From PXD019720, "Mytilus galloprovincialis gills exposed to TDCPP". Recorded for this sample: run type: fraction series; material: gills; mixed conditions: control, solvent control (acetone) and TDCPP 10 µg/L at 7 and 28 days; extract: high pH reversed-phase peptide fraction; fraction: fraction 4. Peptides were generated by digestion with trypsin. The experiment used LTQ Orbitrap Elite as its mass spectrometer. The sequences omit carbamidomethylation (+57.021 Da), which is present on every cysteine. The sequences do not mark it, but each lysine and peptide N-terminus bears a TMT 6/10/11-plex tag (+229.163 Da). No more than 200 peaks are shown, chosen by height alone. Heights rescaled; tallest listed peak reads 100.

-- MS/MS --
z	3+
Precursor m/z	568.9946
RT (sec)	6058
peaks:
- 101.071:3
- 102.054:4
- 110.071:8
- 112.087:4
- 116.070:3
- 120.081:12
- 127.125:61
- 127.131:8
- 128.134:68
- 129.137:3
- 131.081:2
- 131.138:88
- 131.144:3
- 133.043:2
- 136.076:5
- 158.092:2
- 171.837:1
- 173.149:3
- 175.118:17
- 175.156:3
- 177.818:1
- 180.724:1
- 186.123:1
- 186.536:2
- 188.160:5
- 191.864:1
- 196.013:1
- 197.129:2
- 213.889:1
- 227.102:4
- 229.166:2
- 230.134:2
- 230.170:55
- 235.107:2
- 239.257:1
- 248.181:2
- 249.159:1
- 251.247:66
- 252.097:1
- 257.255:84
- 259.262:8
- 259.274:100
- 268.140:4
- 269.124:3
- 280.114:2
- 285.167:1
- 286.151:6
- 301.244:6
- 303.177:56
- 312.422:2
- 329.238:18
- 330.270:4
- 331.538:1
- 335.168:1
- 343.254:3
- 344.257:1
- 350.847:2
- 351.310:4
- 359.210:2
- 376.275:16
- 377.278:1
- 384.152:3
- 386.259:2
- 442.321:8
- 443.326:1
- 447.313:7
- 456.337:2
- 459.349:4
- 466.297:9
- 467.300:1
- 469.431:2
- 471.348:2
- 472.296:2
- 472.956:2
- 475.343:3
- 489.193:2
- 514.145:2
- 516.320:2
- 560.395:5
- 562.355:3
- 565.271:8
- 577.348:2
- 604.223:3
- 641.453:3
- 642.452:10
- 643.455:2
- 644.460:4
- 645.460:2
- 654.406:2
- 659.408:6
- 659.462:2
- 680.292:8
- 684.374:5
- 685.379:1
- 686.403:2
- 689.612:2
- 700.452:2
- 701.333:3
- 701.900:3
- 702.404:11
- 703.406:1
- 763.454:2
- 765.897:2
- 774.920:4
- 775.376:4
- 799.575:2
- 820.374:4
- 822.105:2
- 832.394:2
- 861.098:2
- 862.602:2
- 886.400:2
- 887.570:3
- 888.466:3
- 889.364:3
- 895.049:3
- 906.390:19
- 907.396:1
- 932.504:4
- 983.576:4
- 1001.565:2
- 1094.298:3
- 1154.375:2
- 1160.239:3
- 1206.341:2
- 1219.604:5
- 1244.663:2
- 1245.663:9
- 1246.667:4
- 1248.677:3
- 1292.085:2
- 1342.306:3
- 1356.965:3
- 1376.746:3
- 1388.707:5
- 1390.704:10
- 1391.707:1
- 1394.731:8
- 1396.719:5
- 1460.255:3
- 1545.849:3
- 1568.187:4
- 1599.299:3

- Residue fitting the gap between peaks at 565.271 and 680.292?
  It works out to 115.021, which fits aspartate (D) (residue mass 115.027).

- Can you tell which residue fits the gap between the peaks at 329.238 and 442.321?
  The spacing comes out at 113.083. That corresponds to leucine or isoleucine (L/I), residue mass 113.084.

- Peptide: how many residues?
  Residues: 10.

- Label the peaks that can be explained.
  101.071: immonium Q
102.054: immonium E
112.087: immonium R-NH3
120.081: immonium F
127.125: reporter
127.131: reporter
128.134: reporter
129.137: reporter
131.138: reporter
131.144: reporter
158.092: y_1-NH3
175.118: y_1
230.170: whole tag
285.167: y_2-H2O
286.151: y_2-NH3
301.244: a_1
303.177: y_2
329.238: b_1
442.321: b_2
443.326: b_2 iso1
489.193: int PEDF
565.271: y_4
604.223: int PEDFD
680.292: y_5
701.900: b_8²⁺
799.575: b_3
889.364: y_7-NH3
906.390: y_7
907.396: y_7 iso1

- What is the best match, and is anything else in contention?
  {"VLKPEDFDQR": "99%"}

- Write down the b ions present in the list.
  b1, b2, b3 and b8.